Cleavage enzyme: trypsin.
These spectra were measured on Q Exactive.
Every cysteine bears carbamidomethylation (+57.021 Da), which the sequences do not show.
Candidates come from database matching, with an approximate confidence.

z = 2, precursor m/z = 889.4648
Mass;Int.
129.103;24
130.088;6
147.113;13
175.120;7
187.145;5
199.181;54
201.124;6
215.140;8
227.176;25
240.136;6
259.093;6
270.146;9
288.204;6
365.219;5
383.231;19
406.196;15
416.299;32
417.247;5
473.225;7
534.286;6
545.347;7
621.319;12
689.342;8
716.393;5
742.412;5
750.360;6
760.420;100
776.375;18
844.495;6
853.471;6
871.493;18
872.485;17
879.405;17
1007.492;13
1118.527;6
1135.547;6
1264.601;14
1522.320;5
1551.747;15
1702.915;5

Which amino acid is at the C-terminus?
K (lysine).

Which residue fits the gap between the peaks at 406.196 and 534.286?
The spacing of 128.090 matches lysine (K), whose residue mass is 128.095.

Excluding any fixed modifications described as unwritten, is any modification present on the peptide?
No.

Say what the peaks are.
147.113,y1 +K
406.196,y4 +GSD
534.286,y5 +K
621.319,y6 +S
750.360,y7 +E
879.405,y8 +E
1007.492,y9 +K
1135.547,y10 +Q
1264.601,y11 +E
689.342,y12(2+) +I
1551.747,y14 +SS
776.375,y14(2+)
227.176,b2 +II
129.103,y1-H2O
130.088,y1-NH3
1118.527,y10-NH3
383.231,b4-H2O
199.181,a2
201.124,internal-IS
259.093,internal-EE

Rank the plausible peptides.
IISSIEQKEESKGSDK (prob. 99%)

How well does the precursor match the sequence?
Computed m/z 889.4625, giving +2.5 ppm error.

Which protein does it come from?
DNA damage checkpoint protein rad24 (nfh-1, V5IRL8), residues 19 to 34.

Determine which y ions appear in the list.
y1, y4, y5, y6, y7, y8, y9, y10, y11, y12 and y14.

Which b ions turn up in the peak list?
b2.